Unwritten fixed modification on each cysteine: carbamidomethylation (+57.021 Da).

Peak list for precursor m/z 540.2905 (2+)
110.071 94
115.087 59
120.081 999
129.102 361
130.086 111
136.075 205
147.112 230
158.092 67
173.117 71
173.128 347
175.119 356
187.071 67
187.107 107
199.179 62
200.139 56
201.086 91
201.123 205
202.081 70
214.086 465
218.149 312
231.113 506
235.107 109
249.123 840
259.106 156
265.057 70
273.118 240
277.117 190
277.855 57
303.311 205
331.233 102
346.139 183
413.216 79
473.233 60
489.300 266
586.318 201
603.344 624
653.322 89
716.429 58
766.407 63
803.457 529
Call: EFSLNSAIAK
Probability correct: 99%
Modified residues: none
Chemical formula: C48H78N12O16
Calculated monoisotopic mass: 1078.5659 Da
Intensity explained: 65%
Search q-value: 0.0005
Neutral mass: 1078.566 Da
Residues the ladder does not order: E1-F2, S6-A7
Peak labels:
mz,ion
120.081,imm F
129.102,y1-H2O
130.086,y1-NH3
147.112,y1
200.139,y2-H2O
201.123,y2-NH3
202.081,int(NS)
218.149,y2
235.107,int(FS)
249.123,a2
259.106,b2-H2O
273.118,int(NSA)
277.117,b2
331.233,y3
346.139,b3-H2O
489.300,y5
586.318,y6-NH3
603.344,y6
716.429,y7
803.457,y8

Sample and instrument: The digesting enzyme was trypsin. Acquisition was done on Q Exactive HF.